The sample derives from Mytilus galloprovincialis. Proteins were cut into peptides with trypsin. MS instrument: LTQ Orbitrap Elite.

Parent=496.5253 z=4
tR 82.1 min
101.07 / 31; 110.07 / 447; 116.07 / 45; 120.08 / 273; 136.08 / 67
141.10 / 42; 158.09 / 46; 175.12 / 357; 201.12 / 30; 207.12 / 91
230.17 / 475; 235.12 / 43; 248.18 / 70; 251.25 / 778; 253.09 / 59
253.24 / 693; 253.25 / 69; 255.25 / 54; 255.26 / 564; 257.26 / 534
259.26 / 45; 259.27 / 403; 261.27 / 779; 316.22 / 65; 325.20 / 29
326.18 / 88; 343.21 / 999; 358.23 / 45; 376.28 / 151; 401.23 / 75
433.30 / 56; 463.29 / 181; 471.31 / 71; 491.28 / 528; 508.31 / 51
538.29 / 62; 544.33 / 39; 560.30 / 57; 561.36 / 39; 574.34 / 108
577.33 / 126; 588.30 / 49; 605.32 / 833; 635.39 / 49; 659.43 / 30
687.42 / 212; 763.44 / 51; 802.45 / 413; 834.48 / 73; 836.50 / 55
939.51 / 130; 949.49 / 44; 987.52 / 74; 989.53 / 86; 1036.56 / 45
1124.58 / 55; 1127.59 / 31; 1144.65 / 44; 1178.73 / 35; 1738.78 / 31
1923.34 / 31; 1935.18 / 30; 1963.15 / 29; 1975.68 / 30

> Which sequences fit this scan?
(+229.16)-NFNPHDLTK(+229.16)DPAR (99%)

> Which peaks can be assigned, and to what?
y3 343.21 | b3 605.32 | b2 491.28 | tag ion 230.17 | imm(H) 110.07 | y1 175.12 | imm(F) 120.08 | int. DLTK(+229.16) 687.42 | a2 463.29 | a3 577.33 | int. TK(+229.16)D 574.34 | y3-NH3 326.18 | a1 316.22 | b3-NH3 588.30 | y1-NH3 158.09 | y8 1144.65 | y3-H2O 325.20

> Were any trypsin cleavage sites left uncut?
Count: 1. Location: after K9.